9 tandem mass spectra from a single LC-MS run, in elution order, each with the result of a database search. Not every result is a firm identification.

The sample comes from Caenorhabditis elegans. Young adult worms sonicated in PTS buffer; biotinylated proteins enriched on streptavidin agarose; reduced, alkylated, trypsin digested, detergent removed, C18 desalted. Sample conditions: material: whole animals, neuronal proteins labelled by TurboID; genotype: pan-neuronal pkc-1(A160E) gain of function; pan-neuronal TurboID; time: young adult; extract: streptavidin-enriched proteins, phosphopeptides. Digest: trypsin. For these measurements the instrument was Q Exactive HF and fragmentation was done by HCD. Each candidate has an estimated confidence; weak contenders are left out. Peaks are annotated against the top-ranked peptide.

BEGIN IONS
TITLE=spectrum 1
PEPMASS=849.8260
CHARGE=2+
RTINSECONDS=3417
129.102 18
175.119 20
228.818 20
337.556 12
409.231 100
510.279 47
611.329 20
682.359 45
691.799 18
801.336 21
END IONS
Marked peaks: 175.119 [y1] | 409.231 [y3] | 510.279 [y4] | 611.329 [y5] | 682.359 [y6] | 691.799 [y13-H3PO4^2]
Candidate: MSSGS[Phospho]DDEQATTPHR [0.50]; else MSS[Phospho]GSDDEQATTPHR [0.35]
The fragments leave the site open.
Protein: Nuclear hormone receptor family member nhr-1 (nhr-1, Q21878) | Protein positions: 163-177

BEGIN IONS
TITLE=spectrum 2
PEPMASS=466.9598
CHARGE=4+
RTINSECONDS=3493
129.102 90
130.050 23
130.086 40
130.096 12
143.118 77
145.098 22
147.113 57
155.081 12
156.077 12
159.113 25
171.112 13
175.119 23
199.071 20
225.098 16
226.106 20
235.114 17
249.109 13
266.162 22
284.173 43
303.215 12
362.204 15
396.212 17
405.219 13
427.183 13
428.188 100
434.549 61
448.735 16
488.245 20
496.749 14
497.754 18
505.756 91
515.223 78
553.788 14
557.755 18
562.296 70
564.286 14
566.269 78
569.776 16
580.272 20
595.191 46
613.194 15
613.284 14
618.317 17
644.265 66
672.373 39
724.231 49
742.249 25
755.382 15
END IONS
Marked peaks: 129.102 [y1-H2O] | 130.086 [y1-NH3] | 147.113 [y1] | 225.098 [internal SH] | 266.162 [y2-H2O] | 284.173 [y2] | 396.212 [y7-H2O^2] | 405.219 [y7^2] | 428.188 [b4-H3PO4] | 448.735 [y8^2] | 496.749 [y9-H2O^2] | 505.756 [y9^2] | 515.223 [b5-H3PO4] | 553.788 [y10-NH3^2] | 562.296 [y10^2] | 595.191 [b5-H2O] | 613.194 [b5] | 644.265 [b6-H3PO4] | 672.373 [y6] | 724.231 [b6-H2O] | 742.249 [b6]
Candidate: SRS[Phospho]DSEINSHTSSIHK [0.85]; else S[Phospho]RSDSEINSHTSSIHK [0.15]
The fragments leave the site open.
Calculated mass: 1863.8112 Da | Precursor error: -0.6 ppm | Backbone bonds with an ion: 8 of 15 | Protein: Death domain-containing protein (ikb-1, G5EFS1) | Protein positions: 19-34

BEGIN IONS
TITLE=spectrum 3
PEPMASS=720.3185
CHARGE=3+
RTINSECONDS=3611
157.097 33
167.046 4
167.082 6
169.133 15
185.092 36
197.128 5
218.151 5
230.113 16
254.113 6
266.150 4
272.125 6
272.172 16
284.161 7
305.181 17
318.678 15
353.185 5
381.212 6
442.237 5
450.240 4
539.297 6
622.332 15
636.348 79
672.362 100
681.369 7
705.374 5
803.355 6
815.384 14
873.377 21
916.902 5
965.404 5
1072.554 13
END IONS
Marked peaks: 218.151 [y2] | 230.113 [b3] | 254.113 [internal SPS-H2O] | 266.150 [internal SPV-H2O] | 272.125 [internal SPS] | 284.161 [internal SPV] | 305.181 [y3] | 318.678 [y6^2] | 353.185 [y7-H3PO4^2] | 381.212 [internal PSPV] | 442.237 [y4] | 539.297 [y5] | 636.348 [y6] | 705.374 [y7-H3PO4] | 803.355 [y7] | 873.377 [y16^2] | 916.902 [y17^2] | 965.404 [y18^2]
Candidate: AASPSPVSSENNNTS[Phospho]PPHSAK [0.85]
Calculated mass: 2157.9328 Da | Precursor error: +0.4 ppm | Backbone bonds with an ion: 9 of 20 | Protein: Putative glycerophosphocholine phosphodiesterase GPCPD1 homolog 2 (gpcp-2, Q10003) | Protein positions: 736-756

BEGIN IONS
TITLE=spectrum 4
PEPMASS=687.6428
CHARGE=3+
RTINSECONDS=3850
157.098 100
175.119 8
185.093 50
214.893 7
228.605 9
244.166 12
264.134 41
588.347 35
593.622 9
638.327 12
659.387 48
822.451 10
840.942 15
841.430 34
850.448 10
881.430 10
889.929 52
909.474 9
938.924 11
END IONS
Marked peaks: 157.098 [a2] | 185.093 [b2] | 244.166 [y2] | 264.134 [b3-H2O] | 588.347 [y5] | 638.327 [y12-H3PO4^2] | 659.387 [y6] | 822.451 [y7] | 889.929 [y16-H3PO4^2] | 909.474 [y8] | 938.924 [y16^2]
Candidate: SPPPKT[Phospho]PS[Phospho]EASYASTRPK [0.75]; else SPPPKT[Phospho]PSEAS[Phospho]YASTRPK [0.15]
The fragments leave the site open.
Protein: AIP3 domain-containing protein (C14F11.4, B3WFT8) | Protein positions: 266-283

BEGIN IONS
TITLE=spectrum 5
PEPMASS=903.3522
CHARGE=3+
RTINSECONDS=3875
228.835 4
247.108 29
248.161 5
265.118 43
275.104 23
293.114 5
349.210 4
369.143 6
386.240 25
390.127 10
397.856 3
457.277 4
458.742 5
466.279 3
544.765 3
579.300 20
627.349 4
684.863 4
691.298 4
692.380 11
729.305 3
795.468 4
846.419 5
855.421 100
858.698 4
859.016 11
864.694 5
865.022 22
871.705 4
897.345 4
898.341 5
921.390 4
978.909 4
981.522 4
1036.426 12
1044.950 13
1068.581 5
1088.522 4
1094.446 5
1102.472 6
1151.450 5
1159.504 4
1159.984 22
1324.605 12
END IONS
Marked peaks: 248.161 [y2] | 265.118 [a2] | 275.104 [b2-H2O] | 293.114 [b2] | 349.210 [y3] | 390.127 [b3-H2O] | 458.742 [y8^2] | 544.765 [y10^2] | 579.300 [y5] | 692.380 [y6] | 897.345 [prec-H2O^3] | 921.390 [y16^2] | 978.909 [y17^2] | 1036.426 [y18^2] | 1088.522 [y10]
Candidate: EYDDNDDETRS[Phospho]EAGDSHITETTK [0.60]; else EYDDNDDET[Phospho]RSEAGDSHITETTK [0.25]
The fragments leave the site open.
Protein: AO13 ankyrin (unc-44, Q17343) | Protein positions: 3473-3495

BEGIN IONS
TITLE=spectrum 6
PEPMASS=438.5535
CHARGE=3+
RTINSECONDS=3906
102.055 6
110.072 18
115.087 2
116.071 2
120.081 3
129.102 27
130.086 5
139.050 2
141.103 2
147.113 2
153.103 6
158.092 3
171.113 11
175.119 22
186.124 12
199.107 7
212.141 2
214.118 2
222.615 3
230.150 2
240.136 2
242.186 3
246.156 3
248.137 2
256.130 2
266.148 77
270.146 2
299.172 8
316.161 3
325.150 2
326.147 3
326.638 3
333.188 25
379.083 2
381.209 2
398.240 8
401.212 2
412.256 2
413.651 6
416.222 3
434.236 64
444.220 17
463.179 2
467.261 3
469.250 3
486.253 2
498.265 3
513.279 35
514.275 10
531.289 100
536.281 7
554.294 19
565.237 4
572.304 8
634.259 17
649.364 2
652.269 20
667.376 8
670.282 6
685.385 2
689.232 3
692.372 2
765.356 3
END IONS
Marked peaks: 158.092 [y1-NH3] | 171.113 [internal PT-CO] | 175.119 [y1] | 199.107 [internal PT] | 212.141 [b2-H2O] | 230.150 [b2] | 246.156 [y2] | 266.148 [y5^2] | 299.172 [b3-H3PO4] | 316.161 [y3-NH3] | 326.638 [b6-H2O^2] | 333.188 [y3] | 398.240 [b4-H3PO4] | 401.212 [y8-NH3^2] | 416.222 [y4-H2O] | 434.236 [y4] | 513.279 [y5-H2O] | 531.289 [y5] | 565.237 [b5-H2O] | 572.304 [b6-H3PO4] | 652.269 [b6-H2O] | 670.282 [b6] | 685.385 [b7-H3PO4] | 765.356 [b7-H2O]
Candidate: KTS[Phospho]VSSLPTSAR [0.85]; else KTSVS[Phospho]SLPTSAR [0.05]; else KT[Phospho]SVSSLPTSAR [0.05]
The fragments leave the site open.
Calculated mass: 1312.6388 Da | Precursor error: -0.1 ppm | Backbone bonds with an ion: 7 of 11 | Protein: Protein unc-33 (unc-33, Q01630) | Protein positions: 86-97

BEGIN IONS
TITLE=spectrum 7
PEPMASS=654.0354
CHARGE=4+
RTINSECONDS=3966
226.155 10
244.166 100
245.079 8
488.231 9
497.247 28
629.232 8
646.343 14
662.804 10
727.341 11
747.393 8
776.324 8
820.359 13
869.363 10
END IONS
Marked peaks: 226.155 [y2-H2O] | 244.166 [y2] | 245.079 [internal DE] | 497.247 [b5-H3PO4] | 646.343 [y6] | 662.804 [b12-H3PO4^2] | 727.341 [b13-H3PO4^2] | 747.393 [y7] | 776.324 [b13^2] | 869.363 [b15^2]
Candidate: REAAS[Phospho]PKQSEEEEADETTSVDPK [0.85]; else REAASPKQS[Phospho]EEEEADETTSVDPK [0.05]
The fragments leave the site open.
Calculated mass: 2612.1127 Da | Precursor error: -0.1 ppm | Backbone bonds with an ion: 5 of 22 | Protein: JNK-interacting protein (unc-16, P34609) | Protein positions: 297-319

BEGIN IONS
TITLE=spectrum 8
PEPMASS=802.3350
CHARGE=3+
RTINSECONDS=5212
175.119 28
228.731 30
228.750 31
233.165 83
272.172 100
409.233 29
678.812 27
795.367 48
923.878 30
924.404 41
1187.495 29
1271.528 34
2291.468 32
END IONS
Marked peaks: 175.119 [y1] | 233.165 [a2] | 272.172 [y2] | 409.233 [y3] | 795.367 [y6] | 923.878 [y15-H3PO4^2] | 924.404 [y7] | 1187.495 [y9-NH3]
Candidate: FLSIHDDEDES[Phospho]LEEQEHPR [0.75]; else FLS[Phospho]IHDDEDESLEEQEHPR [0.15]
The fragments leave the site open.
Protein: Papilin (mlt-11, C1P660) | Protein positions: 1136-1154

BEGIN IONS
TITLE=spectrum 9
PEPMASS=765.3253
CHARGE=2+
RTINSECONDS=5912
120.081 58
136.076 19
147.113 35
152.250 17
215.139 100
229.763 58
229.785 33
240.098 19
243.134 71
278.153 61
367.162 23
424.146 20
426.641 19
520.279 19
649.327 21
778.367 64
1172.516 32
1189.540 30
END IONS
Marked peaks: 147.113 [y1] | 215.139 [a2] | 243.134 [b2] | 278.153 [y2] | 520.279 [y4] | 649.327 [y5] | 778.367 [y6] | 1189.540 [y10-H3PO4]
Candidate: IEQS[Phospho]DVEEELMK [0.99]
Calculated mass: 1528.6368 Da | Precursor error: -0.5 ppm | Backbone bonds with an ion: 6 of 11 | Protein: Twitchin (unc-22, Q23551) | Protein positions: 467-478